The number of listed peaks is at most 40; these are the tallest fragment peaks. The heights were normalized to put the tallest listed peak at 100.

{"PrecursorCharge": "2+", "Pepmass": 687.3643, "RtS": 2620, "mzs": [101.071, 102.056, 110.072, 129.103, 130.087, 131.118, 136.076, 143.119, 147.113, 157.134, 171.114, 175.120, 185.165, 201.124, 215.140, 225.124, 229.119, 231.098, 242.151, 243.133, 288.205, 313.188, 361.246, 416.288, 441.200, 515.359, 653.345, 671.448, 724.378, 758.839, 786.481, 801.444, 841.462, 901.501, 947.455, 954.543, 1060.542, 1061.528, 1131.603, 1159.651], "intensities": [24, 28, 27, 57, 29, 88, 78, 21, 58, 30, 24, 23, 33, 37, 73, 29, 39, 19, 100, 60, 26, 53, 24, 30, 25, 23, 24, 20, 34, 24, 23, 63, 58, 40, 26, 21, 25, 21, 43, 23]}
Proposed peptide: LETEN[Deamidated]DGVVGLVK (confidence 99%)
Elemental formula: C59H100N14O23
Calculated monoisotopic mass: 1372.7086 Da
Bond coverage: 7 of 12
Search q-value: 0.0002
What each peak is:
m/z 215.140: a2
m/z 243.133: b2
m/z 147.113: y1
m/z 129.103: y1-18
m/z 313.188: internal GVVG
m/z 1131.603: y11
m/z 901.501: y9
m/z 416.288: y4
m/z 225.124: b2-18
m/z 130.087: y1-17
m/z 102.056: E immonium
m/z 515.359: y5
m/z 786.481: y8
m/z 671.448: y7

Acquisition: Species of origin: Saccharomyces cerevisiae. Sample details: material: mitochondria; genotype: wild type; method: Orbitrap Exploris 480, DDA positive mode. Proteolysis: trypsin. MS/MS fragmentation: HCD.